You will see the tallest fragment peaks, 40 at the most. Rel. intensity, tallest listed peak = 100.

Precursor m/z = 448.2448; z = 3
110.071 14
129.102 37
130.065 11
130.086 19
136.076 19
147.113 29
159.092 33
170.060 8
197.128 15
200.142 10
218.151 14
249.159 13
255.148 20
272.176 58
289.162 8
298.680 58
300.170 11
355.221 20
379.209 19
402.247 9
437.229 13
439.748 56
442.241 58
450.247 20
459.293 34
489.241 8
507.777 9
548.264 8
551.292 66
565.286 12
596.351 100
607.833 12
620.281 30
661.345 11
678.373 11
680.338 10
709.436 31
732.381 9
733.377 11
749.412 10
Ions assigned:
289.162 → y2
402.247 → y3
442.241 → p-H2O+++
507.777 → y8++
551.292 → y9++
607.833 → y10++
Best hit: QLSNDRNLLNR
Confidence: 0.99
Modified residues: none | Molecular formula: C54H95N21O19 | Error: +0.9 ppm | Matched intensity: 17% | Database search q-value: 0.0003 | From protein: histidine kinase (Celly_0590, F0RAN2) | Residues: 146-156 | Residues whose order the peaks leave open: N4-L8, N10-R11

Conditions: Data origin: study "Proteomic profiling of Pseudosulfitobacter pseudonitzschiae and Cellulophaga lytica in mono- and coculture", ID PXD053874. Species in the dataset: Cellulophaga lytica and Pseudosulfitobacter pseudonitzschiae. enzyme=trypsin. Mass spectrometer: Orbitrap Exploris 480. Fragmentation method: HCD.